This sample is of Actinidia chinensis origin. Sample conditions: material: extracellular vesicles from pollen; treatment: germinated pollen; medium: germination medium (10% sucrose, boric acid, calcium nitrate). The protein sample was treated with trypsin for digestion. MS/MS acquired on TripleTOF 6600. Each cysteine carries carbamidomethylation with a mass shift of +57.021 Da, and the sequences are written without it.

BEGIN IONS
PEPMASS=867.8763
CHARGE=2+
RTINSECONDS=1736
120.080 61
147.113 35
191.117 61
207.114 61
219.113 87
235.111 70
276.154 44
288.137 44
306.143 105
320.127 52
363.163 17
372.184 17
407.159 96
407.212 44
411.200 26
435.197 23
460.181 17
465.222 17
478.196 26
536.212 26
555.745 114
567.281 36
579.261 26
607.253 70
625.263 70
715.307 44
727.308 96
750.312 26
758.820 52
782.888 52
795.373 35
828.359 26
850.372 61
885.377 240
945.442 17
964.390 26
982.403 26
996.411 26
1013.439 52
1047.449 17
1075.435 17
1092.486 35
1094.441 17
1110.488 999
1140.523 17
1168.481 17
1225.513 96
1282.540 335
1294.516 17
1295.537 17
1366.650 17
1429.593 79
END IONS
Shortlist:
1. FASFGDPQGTCGSFEK 0.99
PTMs: only the fixed ones
Molecular formula: C76H107N19O26S
Calculated monoisotopic mass: 1733.7355 Da
Matched intensity: 82%
Bond coverage: 12 of 15
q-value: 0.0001
Protein: Beta-galactosidase (CEY00_Acc12936, A0A2R6QUL1)
Organism: Actinidia chinensis
Assigned peaks:
1110.488  y10
1282.540  y12
885.377  y8
555.745  y10^2
306.143  b3
407.159  SFGD internal
1225.513  b12
727.308  y6
219.113  b2
1429.593  y13
607.253  b6-H2O
625.263  b6
120.080  immonium F
191.117  a2
850.372  b8
758.820  y14^2
1013.439  y9
276.154  y2
288.137  b3-H2O
715.307  y13^2
567.281  y5
1092.486  y10-H2O
147.113  y1
750.312  y14-NH3^2
828.359  y7
996.411  y9-NH3
435.197  b4-H2O
1168.481  b11
1294.516  b13-H2O